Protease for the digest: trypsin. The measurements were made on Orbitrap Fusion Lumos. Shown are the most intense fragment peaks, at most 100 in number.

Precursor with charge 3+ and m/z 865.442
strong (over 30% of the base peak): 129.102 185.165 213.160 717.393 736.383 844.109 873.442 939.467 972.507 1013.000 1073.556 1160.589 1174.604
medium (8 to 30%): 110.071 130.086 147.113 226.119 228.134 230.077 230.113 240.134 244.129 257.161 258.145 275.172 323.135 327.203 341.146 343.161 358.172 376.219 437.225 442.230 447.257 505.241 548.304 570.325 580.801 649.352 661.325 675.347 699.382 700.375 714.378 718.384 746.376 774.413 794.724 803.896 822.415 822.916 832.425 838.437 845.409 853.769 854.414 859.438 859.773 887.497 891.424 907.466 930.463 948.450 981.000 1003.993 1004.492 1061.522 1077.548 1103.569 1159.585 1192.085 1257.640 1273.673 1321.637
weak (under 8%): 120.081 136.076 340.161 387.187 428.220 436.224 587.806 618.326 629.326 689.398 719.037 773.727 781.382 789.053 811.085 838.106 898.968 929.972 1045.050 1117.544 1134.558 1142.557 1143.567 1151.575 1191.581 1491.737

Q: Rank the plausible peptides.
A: VLNDKFGITDGLM(+15.99)TTVHSTTATQK
ID confidence: almost certain

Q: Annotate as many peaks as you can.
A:
  110.071 immonium H
  120.081 immonium F
  129.102 y1-H2O
  130.086 y1-NH3
  147.113 y1
  185.165 a2
  213.160 b2
  228.134 int LN
  230.077 int ND
  230.113 int TQ
  244.129 int DK
  257.161 y2-H2O
  258.145 y2-NH3
  275.172 y2
  327.203 b3
  343.161 int LND
  358.172 int NDK
  376.219 y3
  387.187 int GITD
  428.220 y8-H2O^2+
  437.225 y8^2+
  442.230 b4
  447.257 y4
  505.241 int NDKF
  548.304 y5
  570.325 b5
  580.801 b11^2+
  587.806 y11^2+
  629.326 y12-CH4SO^2+
  649.352 y6
  661.325 y12^2+
  689.398 a6
  699.382 b6-H2O
  714.378 y14-CH4SO^2+
  717.393 b6
  736.383 y7
  746.376 y14^2+
  774.413 b7
  794.724 y22^3+
  803.896 y15^2+
  822.415 y16-CH4SO^2+
  822.916 y16-CH4SO^2+ isotope
  832.425 y23^3+
  844.109 precursor-CH4SO^3+
  845.409 y16-H2O^2+
  854.414 y16^2+
  859.438 precursor-H2O^3+
  859.773 precursor-NH3^3+
  873.442 y8
  887.497 b8
  907.466 y18-CH4SO^2+
  929.972 b17^2+
  930.463 y18-H2O^2+
  939.467 y18^2+
  972.507 y9
  981.000 y19-CH4SO^2+
  1003.993 y19-H2O^2+
  1004.492 y19-NH3^2+
  1013.000 y19^2+
  1073.556 y10
  1103.569 b10
  1134.558 y21^2+
  1143.567 b11-NH3
  1151.575 b22-H2O^2+
  1159.585 y22-CH4SO^2+
  1160.589 b11
  1174.604 y11
  1191.581 y22^2+
  1192.085 y22^2+ isotope
  1257.640 y12-CH4SO
  1273.673 b12
  1321.637 y12
  1491.737 y14